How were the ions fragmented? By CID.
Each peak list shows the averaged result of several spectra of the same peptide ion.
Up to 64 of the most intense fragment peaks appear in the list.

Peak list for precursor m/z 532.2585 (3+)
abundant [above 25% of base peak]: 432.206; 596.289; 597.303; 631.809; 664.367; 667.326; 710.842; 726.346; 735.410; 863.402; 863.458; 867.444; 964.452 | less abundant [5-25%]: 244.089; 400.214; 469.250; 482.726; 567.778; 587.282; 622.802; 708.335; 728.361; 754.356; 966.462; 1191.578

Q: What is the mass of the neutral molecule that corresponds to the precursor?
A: The neutral mass is 1593.754 Da, from (m/z − 1.00728) × 3.

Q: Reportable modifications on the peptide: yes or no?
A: No, none to report.

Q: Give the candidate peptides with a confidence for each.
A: SSSAAGGLTHEQFFR
Confidence: 99%

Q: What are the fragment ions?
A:
244.09  b3-H2O
432.21  y6²⁺
469.25  y3
482.73  y7²⁺
567.78  y9²⁺
587.28  y10-H2O²⁺
596.29  y10²⁺
597.30  y4
622.80  y11-H2O²⁺
631.81  y11²⁺
667.33  y12²⁺
708.34  y5-H2O
726.35  y5
754.36  y14²⁺
863.40  y6
964.45  y7
1191.58  y10

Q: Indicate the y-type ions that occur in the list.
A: y3, y4, y5, y6, y7, y9, y10, y11, y12 and y14.

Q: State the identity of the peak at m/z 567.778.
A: m/z 567.778 is assigned as y9²⁺, that is, the last 9 residues (GLTHEQFFR), charge 2+.